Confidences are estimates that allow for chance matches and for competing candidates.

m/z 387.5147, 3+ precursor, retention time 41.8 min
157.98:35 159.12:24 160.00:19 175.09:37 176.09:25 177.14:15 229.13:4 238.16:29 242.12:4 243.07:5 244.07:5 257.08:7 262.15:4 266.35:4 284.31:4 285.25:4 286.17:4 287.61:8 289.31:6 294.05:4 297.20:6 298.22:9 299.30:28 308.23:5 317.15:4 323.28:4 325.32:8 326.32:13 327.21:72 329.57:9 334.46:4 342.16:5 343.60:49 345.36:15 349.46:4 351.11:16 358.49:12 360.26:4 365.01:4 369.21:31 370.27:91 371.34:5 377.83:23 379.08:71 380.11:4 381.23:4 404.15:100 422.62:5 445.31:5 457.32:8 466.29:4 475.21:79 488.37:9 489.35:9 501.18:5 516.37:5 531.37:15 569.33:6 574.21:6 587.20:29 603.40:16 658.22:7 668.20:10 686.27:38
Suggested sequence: GGDSGAAAVAN(deam)GGR
Confidence: very strong, 98%
Alternatives: n/a
PTMs: deamidation on N11; Precursor error: +0.4 ppm; Backbone bonds with an ion: 7 of 13; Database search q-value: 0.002; Order taken from the database: G1-D3, G5-A7, N11-G13
Annotated peaks: y1+ +R = 175.09, y4+ +N(deam)GG = 404.15, y5+ +A = 475.21, y5++ = 238.16, y6+ +V = 574.21, y7++ +A = 323.28, y11++ = 466.29, b4+ = 317.15, b8+ = 587.20, b8++ = 294.05, b9+ +V = 686.27, b9++ = 343.60, b10++ +A = 379.08, b10-H2O++ = 370.27

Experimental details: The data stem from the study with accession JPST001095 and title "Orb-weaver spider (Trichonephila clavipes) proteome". Sample organism: Trichonephila clavipes. Conditions of this sample: material: dragline silk. The sample was digested using trypsin. The data come from LTQ Orbitrap. Expect fragment mass errors of up to 0.5 m/z.